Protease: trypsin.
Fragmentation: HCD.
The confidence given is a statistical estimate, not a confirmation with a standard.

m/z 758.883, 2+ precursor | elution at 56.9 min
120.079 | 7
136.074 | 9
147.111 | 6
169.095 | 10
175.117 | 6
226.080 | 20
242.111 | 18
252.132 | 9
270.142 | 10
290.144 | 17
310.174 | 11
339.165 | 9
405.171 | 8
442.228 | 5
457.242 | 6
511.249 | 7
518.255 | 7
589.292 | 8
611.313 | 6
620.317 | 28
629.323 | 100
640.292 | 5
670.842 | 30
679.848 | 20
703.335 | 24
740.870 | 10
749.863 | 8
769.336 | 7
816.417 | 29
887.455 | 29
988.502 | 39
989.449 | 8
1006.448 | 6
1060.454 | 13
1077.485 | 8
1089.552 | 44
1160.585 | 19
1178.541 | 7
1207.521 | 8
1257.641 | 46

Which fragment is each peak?
y1 = 175.117 | y2 = 290.144 | y3 = 405.171 | y4 = 518.255 | y5 = 589.292 | y6 = 703.335 | y7 = 816.417 | y8 = 887.455 | y9 = 988.502 | y10 = 1089.552 | y11 = 1160.585 | y12 = 1257.641 | y12²⁺ = 629.323 | y13²⁺ = 679.848 | y12-H2O²⁺ = 620.317 | y13-H2O²⁺ = 670.842 | b3-H2O = 242.111 | b4-H2O = 339.165 | b6-H2O = 511.249 | int. PA = 169.095 | int. TPA-H2O = 252.132 | int. TPA = 270.142 | int. PATTA = 442.228

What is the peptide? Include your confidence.
GTTPATTALNALDDR
Match confidence: 0.99

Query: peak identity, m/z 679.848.
The peak at m/z 679.848 is the ion y13²⁺, which here means the last 13 residues (TPATTALNALDDR), charge 2+.